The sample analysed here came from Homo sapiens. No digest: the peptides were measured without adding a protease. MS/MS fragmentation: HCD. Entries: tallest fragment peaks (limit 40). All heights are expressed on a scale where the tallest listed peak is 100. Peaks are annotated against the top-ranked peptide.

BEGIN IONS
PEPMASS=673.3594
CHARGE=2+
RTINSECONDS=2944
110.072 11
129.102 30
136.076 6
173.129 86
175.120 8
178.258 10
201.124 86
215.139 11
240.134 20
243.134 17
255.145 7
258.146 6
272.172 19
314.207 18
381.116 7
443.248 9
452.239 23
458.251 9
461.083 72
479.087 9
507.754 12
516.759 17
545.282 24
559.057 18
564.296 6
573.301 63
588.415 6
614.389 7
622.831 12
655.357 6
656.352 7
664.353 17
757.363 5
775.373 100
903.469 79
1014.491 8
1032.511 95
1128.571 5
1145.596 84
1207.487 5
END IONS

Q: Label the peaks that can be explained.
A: 175.120 is y1 | 272.172 is y2 | 458.251 is y3 | 545.282 is y4 | 775.373 is y6 | 903.469 is y7 | 452.239 is y7++ | 1032.511 is y8 | 516.759 is y8++ | 1145.596 is y9 | 573.301 is y9++ | 622.831 is y10++ | 201.124 is b2 | 314.207 is b3 | 443.248 is b4 | 255.145 is y2-NH3 | 757.363 is y6-H2O | 507.754 is y8-H2O++ | 1128.571 is y9-NH3 | 564.296 is y9-H2O++ | 173.129 is a2 | 664.353 is prec-H2O++ | 215.139 is internal IE-CO | 240.134 is internal EK-H2O | 243.134 is internal IE | 258.146 is internal EK

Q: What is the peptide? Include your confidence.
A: TVIEKTESWPR [99%]

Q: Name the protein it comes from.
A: Large ribosomal subunit protein bL21m (MRPL21, Q7Z2W9), residues 159 to 169.

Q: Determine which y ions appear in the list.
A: y1, y2, y3, y4, y6, y7, y8, y9 and y10.

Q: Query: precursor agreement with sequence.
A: Error in ppm: +0.4 (calculated m/z 673.3592).